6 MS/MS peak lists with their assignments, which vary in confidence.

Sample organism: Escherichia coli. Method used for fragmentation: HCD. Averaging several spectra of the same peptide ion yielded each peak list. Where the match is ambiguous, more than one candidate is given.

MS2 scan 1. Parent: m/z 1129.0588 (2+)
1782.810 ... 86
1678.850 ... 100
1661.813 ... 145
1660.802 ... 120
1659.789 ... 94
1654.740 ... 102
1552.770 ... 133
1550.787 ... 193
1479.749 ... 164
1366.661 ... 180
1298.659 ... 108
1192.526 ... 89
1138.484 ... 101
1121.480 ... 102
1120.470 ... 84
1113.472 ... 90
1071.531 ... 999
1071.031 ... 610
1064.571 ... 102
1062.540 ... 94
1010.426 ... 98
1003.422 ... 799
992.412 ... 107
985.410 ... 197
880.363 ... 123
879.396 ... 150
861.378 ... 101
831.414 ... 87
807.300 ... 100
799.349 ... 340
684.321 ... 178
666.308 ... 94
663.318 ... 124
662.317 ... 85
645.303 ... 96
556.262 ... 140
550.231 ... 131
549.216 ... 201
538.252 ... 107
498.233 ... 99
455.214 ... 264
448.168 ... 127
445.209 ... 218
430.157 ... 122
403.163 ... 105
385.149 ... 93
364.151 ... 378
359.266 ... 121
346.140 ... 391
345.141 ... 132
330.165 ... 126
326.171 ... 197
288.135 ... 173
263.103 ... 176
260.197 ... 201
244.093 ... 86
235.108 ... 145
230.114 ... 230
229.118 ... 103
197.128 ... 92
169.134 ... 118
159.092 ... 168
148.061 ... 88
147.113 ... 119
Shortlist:
1. DFTVQALC[+57.0215]PEC[+57.0215]HQALQVLK | 0.90
Molecular formula: C98H157N27O30S2
Bond coverage: 6 of 18
Peak annotations:
346.140  b3-H2O
364.151  b3
445.209  b4-H2O
260.197  y2
263.103  b2
235.108  a2
359.266  y3
147.113  y1
1062.540  y18-H2O++
662.317  b6

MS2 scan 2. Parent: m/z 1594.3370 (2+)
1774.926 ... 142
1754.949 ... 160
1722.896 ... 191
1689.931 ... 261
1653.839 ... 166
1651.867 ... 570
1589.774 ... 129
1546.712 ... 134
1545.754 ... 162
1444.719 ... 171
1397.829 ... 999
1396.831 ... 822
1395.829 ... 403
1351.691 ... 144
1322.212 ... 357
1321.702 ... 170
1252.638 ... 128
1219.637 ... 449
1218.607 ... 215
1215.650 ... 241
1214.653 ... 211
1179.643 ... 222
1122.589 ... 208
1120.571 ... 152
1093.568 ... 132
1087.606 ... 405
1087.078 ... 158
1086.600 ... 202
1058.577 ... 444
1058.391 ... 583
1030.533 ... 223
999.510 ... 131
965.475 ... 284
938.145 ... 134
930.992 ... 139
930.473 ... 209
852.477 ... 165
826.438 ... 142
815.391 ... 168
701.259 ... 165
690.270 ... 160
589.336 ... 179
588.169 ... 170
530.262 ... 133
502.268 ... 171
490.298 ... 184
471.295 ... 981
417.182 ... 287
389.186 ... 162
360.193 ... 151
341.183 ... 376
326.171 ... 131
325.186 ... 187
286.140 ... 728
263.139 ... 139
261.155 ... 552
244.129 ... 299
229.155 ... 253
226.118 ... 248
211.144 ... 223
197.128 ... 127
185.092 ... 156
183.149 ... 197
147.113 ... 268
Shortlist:
1. LGDM[+15.9949]IDVALAISLHAPNDEIRDEIVPINK | 0.65
2. LGDMIDVALAISLH[+15.9949]APNDEIRDEIVPINK | 0.20
The doubt is over which residue is modified.
Species: Escherichia coli
Peak annotations for the first candidate:
471.295  y4
286.140  b3
1651.867  y14
261.155  y2
1322.212  y24++ isotope
244.129  y2-NH3
147.113  y1
1215.650  b12
1030.533  y18++
1179.643  y10-NH3
1214.653  y22++
930.473  y16++
1122.589  y20++
1722.896  y15
325.186  internal-PIN
1321.702  y24++
1087.078  y19++
826.438  y14++

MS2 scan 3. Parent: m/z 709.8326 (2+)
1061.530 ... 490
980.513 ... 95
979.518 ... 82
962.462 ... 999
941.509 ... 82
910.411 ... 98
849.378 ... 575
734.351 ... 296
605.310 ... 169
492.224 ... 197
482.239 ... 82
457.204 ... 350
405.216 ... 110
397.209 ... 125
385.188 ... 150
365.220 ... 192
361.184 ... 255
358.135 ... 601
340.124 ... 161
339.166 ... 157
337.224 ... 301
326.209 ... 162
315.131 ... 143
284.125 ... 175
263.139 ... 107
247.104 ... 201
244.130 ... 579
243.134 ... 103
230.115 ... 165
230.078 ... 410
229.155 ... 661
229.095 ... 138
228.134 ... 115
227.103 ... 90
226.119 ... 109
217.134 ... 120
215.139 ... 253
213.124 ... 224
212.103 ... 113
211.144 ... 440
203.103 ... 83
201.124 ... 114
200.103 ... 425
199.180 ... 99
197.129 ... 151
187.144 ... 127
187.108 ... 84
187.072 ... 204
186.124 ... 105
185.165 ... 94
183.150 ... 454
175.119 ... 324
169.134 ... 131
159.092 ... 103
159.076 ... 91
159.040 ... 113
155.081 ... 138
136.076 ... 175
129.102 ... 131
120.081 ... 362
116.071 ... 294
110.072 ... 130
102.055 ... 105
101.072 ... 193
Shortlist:
1. [+43.0058]-DAQVLDELMGER | 0.99
Molecular formula: C57H95N17O23S
Bond coverage: 10 of 11
Species: Escherichia coli
Peak annotations:
962.462  y8
358.135  b3
849.378  y7
1061.530  y9
230.078  b2
457.204  b4
175.119  y1
734.351  y6
361.184  y3
492.224  y4
101.072  Q immonium
605.310  y5
340.124  b3-H2O
159.040  b1
102.055  E immonium
910.411  b8-NH3

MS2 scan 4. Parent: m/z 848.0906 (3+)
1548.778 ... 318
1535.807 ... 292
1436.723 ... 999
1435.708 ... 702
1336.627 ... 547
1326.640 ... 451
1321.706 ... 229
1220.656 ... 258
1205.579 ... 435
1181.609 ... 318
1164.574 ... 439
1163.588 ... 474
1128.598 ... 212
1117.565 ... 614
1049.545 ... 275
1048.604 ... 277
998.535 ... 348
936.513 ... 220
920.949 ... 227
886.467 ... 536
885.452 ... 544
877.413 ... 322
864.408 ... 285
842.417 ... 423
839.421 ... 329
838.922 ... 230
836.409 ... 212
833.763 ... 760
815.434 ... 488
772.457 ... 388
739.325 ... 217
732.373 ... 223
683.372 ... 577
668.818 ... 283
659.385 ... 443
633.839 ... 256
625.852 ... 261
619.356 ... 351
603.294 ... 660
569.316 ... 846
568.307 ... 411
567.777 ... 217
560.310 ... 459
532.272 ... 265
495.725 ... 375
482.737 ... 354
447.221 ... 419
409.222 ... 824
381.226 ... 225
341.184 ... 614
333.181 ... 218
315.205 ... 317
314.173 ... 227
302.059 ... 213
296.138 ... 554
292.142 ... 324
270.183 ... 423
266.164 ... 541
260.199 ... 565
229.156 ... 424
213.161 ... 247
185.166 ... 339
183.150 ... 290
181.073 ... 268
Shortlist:
1. [+43.0058]-HKAEYTPHVDTGDYIIVLNADK | 0.90
2. HK[+43.0058]AEYTPHVDTGDYIIVLNADK | 0.10
The doubt is over which residue is modified.
Molecular formula: C113H172N30O37
Bond coverage: 13 of 21
Species: Escherichia coli
Peak annotations for the first candidate:
1436.723  y13
1117.565  y20++
885.452  y16++
560.310  y5
659.385  y6
842.417  precursor-NH3+++
447.221  y4
772.457  y7
495.725  b8-NH3++
292.142  b2-NH3
877.413  b15-NH3++
1181.609  y21++
1535.807  y14
1048.604  y9
181.073  b1
1220.656  y11
1321.706  y12
333.181  y3
739.325  b13-NH3++

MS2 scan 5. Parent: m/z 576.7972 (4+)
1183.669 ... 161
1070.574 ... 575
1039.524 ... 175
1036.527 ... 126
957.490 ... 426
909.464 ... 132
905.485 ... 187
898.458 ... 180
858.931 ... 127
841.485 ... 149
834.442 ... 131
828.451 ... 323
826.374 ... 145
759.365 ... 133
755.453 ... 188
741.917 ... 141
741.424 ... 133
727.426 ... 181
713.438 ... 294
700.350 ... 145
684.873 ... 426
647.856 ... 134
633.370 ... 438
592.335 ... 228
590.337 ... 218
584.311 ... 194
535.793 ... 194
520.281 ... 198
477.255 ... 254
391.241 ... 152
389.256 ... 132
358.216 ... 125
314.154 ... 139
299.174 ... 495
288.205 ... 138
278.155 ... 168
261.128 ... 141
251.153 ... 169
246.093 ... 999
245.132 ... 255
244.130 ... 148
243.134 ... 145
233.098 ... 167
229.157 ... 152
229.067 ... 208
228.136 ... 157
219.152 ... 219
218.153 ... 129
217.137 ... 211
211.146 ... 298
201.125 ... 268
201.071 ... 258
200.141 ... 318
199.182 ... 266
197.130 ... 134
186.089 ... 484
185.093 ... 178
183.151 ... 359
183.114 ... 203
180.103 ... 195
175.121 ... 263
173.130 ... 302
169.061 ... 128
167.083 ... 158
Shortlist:
1. EMLLDAIEHPEKYPNLTIR with a sodium ion in place of a proton (+21.982 Da); the site is not settled | 0.90
Species: Escherichia coli
Peak annotations:
713.438  y6
175.121  y1
288.205  y2
389.256  y3

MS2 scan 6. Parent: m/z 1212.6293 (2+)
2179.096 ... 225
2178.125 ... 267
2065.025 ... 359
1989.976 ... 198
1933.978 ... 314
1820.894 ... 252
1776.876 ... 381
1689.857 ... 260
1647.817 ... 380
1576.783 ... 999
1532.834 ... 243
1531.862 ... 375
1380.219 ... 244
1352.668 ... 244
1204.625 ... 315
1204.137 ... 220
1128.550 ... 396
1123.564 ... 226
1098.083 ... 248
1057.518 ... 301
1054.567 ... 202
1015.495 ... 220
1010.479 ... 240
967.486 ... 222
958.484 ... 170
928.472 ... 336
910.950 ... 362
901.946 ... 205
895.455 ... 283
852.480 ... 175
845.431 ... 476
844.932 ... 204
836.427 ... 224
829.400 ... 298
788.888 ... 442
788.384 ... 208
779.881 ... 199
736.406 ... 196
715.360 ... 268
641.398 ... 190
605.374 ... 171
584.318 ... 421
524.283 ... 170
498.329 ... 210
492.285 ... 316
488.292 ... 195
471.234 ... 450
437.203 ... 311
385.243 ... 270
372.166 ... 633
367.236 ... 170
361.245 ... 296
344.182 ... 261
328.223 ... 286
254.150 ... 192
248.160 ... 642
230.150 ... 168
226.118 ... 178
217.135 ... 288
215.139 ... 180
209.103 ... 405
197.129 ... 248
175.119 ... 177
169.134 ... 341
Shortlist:
1. TESPFASLSERELQIMLMITK | 0.90
Molecular formula: C106H178N26O34S2
Bond coverage: 6 of 20
Species: Escherichia coli
Peak annotations:
248.160  y2
492.285  y4
1204.625  precursor-NH3++ isotope
361.245  y3
715.360  b13-H2O++
836.427  b15-NH3++
1204.137  precursor-NH3++
788.384  b14++
901.946  b16-NH3++
844.932  b15++
779.881  b14-NH3++
736.406  y6
605.374  y5
958.484  b17-NH3++
230.150  y2-H2O